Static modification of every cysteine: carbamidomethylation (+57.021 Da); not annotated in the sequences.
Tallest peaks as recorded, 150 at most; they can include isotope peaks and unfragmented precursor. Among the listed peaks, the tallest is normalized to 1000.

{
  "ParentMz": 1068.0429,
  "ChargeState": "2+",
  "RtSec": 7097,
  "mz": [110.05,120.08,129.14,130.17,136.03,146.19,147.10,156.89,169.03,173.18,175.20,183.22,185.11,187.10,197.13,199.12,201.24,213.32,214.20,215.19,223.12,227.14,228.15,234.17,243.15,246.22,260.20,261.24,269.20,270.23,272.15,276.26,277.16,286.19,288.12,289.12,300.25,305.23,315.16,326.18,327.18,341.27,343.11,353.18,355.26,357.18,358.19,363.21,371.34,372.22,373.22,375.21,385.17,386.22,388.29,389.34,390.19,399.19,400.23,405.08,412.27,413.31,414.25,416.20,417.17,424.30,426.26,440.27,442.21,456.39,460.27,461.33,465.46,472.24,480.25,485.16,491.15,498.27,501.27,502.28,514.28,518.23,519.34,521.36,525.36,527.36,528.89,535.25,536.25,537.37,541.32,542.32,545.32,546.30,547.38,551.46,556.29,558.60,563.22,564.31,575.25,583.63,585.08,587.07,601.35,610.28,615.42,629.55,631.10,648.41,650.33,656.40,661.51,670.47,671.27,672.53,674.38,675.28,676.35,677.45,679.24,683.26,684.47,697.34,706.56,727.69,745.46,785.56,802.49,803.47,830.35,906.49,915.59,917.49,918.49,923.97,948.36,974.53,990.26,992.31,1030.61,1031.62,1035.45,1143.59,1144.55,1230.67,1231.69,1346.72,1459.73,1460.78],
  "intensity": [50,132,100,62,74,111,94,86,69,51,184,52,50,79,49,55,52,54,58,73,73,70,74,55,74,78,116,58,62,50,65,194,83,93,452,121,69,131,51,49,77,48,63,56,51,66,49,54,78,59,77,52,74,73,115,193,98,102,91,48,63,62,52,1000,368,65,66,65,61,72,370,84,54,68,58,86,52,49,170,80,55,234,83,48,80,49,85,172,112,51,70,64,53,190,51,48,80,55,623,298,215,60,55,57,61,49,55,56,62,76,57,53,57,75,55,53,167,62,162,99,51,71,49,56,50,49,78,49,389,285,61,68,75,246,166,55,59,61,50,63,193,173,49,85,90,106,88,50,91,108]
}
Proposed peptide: (+26)-FNQFINDSLLDGAVDALTR (90%)
PTMs: an acetaldehyde adduct on the N-terminus; Calculated monoisotopic mass: 2134.0695 Da; Mass error: +0.8 ppm; Cleavages seen: 16 of 18; Order not fixed by the main ion series: F1-N2, N6-D7
Interpreted peaks: 120.08 immonium F; 146.19 a1; 175.20 y1; 260.20 a2; 276.26 y2; 288.12 b2; 388.29 a3; 389.34 y3; 399.19 b3-NH3; 416.20 b3; 417.17 b3 isotope; 460.27 y4; 461.33 y4 isotope; 535.25 a4; 545.32 b4-H2O; 546.30 b4-NH3; 547.38 b4-NH3 isotope; 563.22 b4; 564.31 b4 isotope; 575.25 y5; 648.41 a5; 656.40 y6-H2O; 674.38 y6; 675.28 y6 isotope; 676.35 b5; 745.46 y7; 802.49 y8; 917.49 y9; 918.49 y9 isotope; 974.53 b8-H2O; 1030.61 y10; 1143.59 y11; 1230.67 y12; 1231.69 y12 isotope; 1459.73 y14

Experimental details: The sample derives from Salmonella phage SPN3US. The sample: material: cells; medium: M9CA medium with glucose. Proteolysis: trypsin. Acquisition instrument: Orbitrap Fusion Lumos. MS2 resolution: low (0.5 m/z tolerance).